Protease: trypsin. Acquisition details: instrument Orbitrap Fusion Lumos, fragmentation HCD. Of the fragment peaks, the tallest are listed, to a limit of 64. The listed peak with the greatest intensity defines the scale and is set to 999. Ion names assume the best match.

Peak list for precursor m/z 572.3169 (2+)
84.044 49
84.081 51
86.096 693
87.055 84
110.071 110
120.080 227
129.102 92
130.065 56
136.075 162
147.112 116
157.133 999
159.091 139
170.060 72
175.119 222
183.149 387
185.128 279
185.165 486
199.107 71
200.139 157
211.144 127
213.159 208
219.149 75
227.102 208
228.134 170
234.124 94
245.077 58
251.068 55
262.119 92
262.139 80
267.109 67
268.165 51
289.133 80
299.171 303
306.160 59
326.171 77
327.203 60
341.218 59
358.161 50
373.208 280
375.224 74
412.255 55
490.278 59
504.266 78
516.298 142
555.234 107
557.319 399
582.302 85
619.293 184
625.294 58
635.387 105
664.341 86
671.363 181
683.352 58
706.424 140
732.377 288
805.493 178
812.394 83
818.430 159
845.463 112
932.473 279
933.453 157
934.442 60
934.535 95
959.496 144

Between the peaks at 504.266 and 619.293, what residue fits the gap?
A gap of 115.027 fits aspartate (D), residue mass 115.027.

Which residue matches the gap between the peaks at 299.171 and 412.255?
Taking the difference yields 113.084, in agreement with leucine or isoleucine (L/I), residue mass 113.084.

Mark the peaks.
- 84.044: immonium E-H2O
- 84.081: immonium K-NH3
- 86.096: immonium L/I
- 87.055: immonium N
- 129.102: y1-H2O
- 147.112: y1
- 157.133: a2
- 185.128: b2
- 262.139: y2
- 299.171: b3
- 341.218: int. INL
- 358.161: int. LDE
- 375.224: y3
- 412.255: b4
- 504.266: y4
- 619.293: y5
- 732.377: y6
- 845.463: y7
- 959.496: y8

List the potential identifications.
1) AINLLDELDK (99%)

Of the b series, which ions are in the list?
b2, b3 and b4.

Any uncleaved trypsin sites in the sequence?
It has none.

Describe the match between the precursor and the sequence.
The error is +0.8 ppm, given a calculated m/z of 572.3164.